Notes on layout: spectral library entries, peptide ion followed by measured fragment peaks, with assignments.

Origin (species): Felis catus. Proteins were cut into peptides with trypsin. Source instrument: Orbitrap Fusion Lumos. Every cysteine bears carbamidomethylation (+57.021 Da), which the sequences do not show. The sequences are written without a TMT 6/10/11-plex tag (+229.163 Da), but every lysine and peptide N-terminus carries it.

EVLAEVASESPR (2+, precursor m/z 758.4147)
101.503 42
109.519 53
111.275 44
113.013 41
116.335 50
117.484 49
120.474 48
136.074 59
160.939 56
175.118 89 y1
178.010 70
178.237 342
180.375 72
193.577 75
230.169 440 intact tag
255.144 213 y2-17
299.060 130
342.175 72 y3-17
351.728 90
359.210 408 b1
370.000 75
376.273 130
458.278 211 b2
472.298 99
478.112 83
512.089 82
515.817 87
559.330 121
571.363 224 b3
573.343 117
574.344 380
601.357 97
616.073 82
617.390 137
627.374 153
637.346 88
642.396 155 b4
644.380 222
645.329 100
645.381 999
726.432 200
730.468 143
745.380 119 y7
749.340 430
749.409 155 p-18^2
771.440 398 b5
870.509 190 b6
941.542 101 b7
945.463 151 y9
964.406 82
1058.545 282 y10
1157.610 232 b9
1286.656 113
1287.607 115
1295.156 84
1357.679 161
1358.689 369
1361.698 200
Assignment confidence: 99%

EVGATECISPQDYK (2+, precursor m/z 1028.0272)
101.950 80
105.312 97
109.285 85
120.779 85
138.089 107
143.075 109
148.175 100
148.182 167
148.199 140
148.207 112
148.216 227
148.224 432
148.242 999
148.251 520
148.260 325
148.268 136
148.275 133
151.511 102
155.261 118
197.193 118
230.170 432 intact tag
231.222 120
359.212 360 b1
376.275 210 y1
406.228 140
458.281 183 b2
515.302 292 b3
539.338 585 y2
586.340 223 b4
655.914 160
816.423 147 b6
844.150 141
879.476 496 y5
891.335 133
901.863 186
966.505 300 y6
976.456 204 b7
1089.543 269 b8
1176.578 170 b9
1870.046 156
Assignment confidence: 99%

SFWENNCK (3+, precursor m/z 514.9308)
102.054 165 Imm-E
110.071 369
120.080 278 Imm-F
133.043 68 Imm-C(cam)
136.075 167
159.091 248 Imm-W
175.118 156
185.164 53
199.070 58
226.081 73
230.169 505 intact tag
240.097 57
248.179 79
255.144 67
260.142 74 y2-17^2
268.656 130 y2^2
287.211 62
311.680 209
313.242 62
317.201 174 b1
323.098 54
325.677 73 y3^2
329.237 49
343.253 51
376.274 999 y1
422.211 59
433.295 60
436.274 138 a2
443.281 72
446.261 69 b2-18
459.275 73
464.268 616 b2
487.306 68
489.356 54
490.262 55
505.315 161
520.273 54
529.348 127
536.304 502 y2
572.319 99
588.317 330
600.331 177
607.340 108
622.350 101 a3
633.319 57 y3-17
650.345 459 b3
658.400 60
660.333 61
668.381 120
671.390 70
694.374 185
730.336 85
735.383 232
747.366 81 y4-17
751.394 97 a4
751.471 51
757.463 92
779.389 298 b4
817.439 109
870.507 110
871.506 216
873.516 121
876.408 54 b5-17
893.430 160 b5
Assignment confidence: 99%

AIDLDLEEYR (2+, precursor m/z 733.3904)
102.055 50 Imm-E
110.071 63
120.080 44
136.075 172 Imm-Y
158.092 120 y1-17
169.096 32
175.118 304 y1
176.159 34
178.238 146
181.759 38
194.606 37
201.123 56
206.091 60
230.170 561 intact tag
243.134 39 internal LE
248.180 71
259.092 57 internal EE
273.212 132 a1
284.113 34
301.207 271 b1
315.258 67
321.155 177 y2-17
322.025 34
338.181 579 y2
339.940 31
343.253 175
376.275 98
386.296 67 a2
407.540 36
414.261 43
414.290 132 b2
431.314 41
441.136 33
442.323 153
467.224 183 y3
501.285 43
529.317 525 b3
602.350 52
610.449 35
620.362 68
642.402 100 b4
660.190 36
686.364 50
701.415 45
709.350 789 y5
724.379 63 p-18^2
757.428 999 b5
870.511 194 b6
937.460 457 y7
971.558 66 a7
986.337 37
989.051 35
999.554 366 b7
1052.485 164 y8
1100.592 63
1128.595 298 b8
1165.572 161 y9
1219.467 44
1236.609 115
1291.638 114
1307.644 214
1308.647 319
1309.648 321
1311.650 307
Assignment confidence: 99%

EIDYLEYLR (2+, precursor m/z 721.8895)
102.055 81 Imm-E
110.071 121
112.087 73 Imm-R-17
120.080 182
136.075 487 Imm-Y
158.092 76 y1-17
159.091 94
175.118 563 y1
175.156 64
176.159 74
188.159 77
213.087 65
230.170 794 intact tag
248.180 86
249.159 119 internal YL-28
271.176 168 y2-17
277.154 108 internal YL
307.648 85
317.202 135
331.217 213 a1
359.212 373 b1
376.275 286
398.701 76
407.706 71
426.265 81
434.238 92 y3-17
451.265 337 y3
454.260 75
463.224 94
472.228 143
472.296 193 b2
500.246 78
587.323 882 b3
614.291 88
650.335 63
664.334 336
685.855 823
685.916 64
712.885 77 p-18^2
727.375 59
750.385 577 b4
797.459 95
800.435 71
835.470 87 a5
856.454 925 y6
863.469 419 b5
916.499 95
943.444 124
964.517 121 a6
971.482 229 y7
989.431 69
992.512 999 b6
1042.516 70
1084.564 424 y8
1127.583 63 a7
1155.573 330 b7
1171.540 77
1188.590 91
1213.590 134
1267.615 101
1268.651 89 b8
1284.637 251
1285.640 697
1287.652 538
Assignment confidence: 99%